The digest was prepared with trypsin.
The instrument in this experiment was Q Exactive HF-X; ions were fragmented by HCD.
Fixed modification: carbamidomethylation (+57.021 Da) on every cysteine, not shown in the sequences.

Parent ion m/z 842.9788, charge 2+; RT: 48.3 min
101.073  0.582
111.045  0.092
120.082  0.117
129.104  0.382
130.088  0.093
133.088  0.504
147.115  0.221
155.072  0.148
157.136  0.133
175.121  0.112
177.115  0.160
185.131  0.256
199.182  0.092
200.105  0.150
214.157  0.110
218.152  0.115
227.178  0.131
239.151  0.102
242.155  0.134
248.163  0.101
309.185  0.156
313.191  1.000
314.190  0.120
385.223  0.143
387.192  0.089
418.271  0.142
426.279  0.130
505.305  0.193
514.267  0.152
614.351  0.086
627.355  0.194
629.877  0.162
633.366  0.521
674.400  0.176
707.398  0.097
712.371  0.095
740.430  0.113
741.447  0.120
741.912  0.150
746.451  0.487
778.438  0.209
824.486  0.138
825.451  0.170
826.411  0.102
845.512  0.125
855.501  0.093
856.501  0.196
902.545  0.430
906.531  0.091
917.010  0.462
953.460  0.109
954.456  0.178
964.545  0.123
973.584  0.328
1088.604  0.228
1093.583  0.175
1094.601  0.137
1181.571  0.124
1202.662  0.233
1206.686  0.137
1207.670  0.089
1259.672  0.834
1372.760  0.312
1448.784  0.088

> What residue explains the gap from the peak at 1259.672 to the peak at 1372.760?
Between the peaks lies a gap of 113.088, matching leucine or isoleucine (L/I), for which the residue mass is 113.084.

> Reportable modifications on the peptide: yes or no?
No modification to report.

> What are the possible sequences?
LAQLGNDAGVIGASSLAK [very strong]

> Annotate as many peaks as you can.
101.073 (imm Q), 129.104 (y1-H2O), 130.088 (y1-NH3), 147.115 (y1), 157.136 (a2), 185.131 (b2), 200.105 (internal AQ), 214.157 (internal QL-CO), 218.152 (y2), 242.155 (internal QL), 313.191 (b3), 418.271 (y4), 426.279 (b4), 505.305 (y5), 633.366 (y7), 712.371 (b7), 741.912 (y16-H2O++), 746.451 (y8), 845.512 (y9), 902.545 (y10), 973.584 (y11), 1088.604 (y12), 1202.662 (y13), 1259.672 (y14), 1372.760 (y15)

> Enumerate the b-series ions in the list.
b2, b3, b4 and b7.